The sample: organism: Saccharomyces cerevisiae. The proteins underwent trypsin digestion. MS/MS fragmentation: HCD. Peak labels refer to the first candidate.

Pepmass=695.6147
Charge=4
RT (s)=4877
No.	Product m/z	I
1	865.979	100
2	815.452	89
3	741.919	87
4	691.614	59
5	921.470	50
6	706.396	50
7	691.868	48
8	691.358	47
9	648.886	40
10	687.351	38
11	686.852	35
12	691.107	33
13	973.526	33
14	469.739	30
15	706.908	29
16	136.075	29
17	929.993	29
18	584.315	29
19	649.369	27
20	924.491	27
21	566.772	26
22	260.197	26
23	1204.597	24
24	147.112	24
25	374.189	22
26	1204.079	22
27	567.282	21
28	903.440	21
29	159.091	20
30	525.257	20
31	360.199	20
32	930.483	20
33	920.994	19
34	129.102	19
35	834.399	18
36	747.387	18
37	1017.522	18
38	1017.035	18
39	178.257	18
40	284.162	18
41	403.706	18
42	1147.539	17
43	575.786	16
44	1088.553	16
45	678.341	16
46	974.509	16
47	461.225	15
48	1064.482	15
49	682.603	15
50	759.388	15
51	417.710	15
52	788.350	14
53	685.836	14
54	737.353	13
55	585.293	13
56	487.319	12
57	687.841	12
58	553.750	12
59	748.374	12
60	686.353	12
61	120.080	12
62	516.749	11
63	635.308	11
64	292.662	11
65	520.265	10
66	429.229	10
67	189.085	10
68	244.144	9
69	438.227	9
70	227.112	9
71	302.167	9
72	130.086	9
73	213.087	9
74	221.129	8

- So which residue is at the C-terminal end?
  That is lysine (K).

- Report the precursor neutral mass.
  Take the m/z, subtract 1.00728, multiply what remains by 4, and you get 2778.430 Da.

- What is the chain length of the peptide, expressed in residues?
  Length: 24 residues.

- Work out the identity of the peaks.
  y1 (147.112), y2 (260.197), y4 (487.319), y11++ (648.886), y12++ (706.396), y13++ (741.919), y14++ (815.452), y15++ (865.979), y16++ (929.993), y17++ (973.526), y18++ (1017.035), y21++ (1204.597), b2 (244.144), b5 (584.315), b5++ (292.662), b6 (747.387), b6++ (374.189), b7 (834.399), b7++ (417.710), b8++ (461.225), b9++ (525.257), b10++ (575.786), b21++ (1204.079), y1-H2O (129.102), y1-NH3 (130.086), y16-H2O++ (920.994), b2-NH3 (227.112), b5-NH3 (567.282), b8-H2O (903.440), b9-NH3++ (516.749), b10-H2O++ (566.772), precursor-H2O++++ (691.107), precursor-NH3++++ (691.358), int. PD (213.087), immonium F (120.080), immonium Y (136.075), precursor-NH3++++ isotope (691.614), precursor-NH3++++ 2nd isotope (691.868)

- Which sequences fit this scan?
  1. SRKPDYSSQTFADSLRPINENIIK, almost certain

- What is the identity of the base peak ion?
  At m/z 865.979 the ion is y15++, which denotes the last 15 residues (TFADSLRPINENIIK), charge 2+.

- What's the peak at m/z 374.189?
  m/z 374.189: b6++, the first 6 residues (SRKPDY), charge 2+.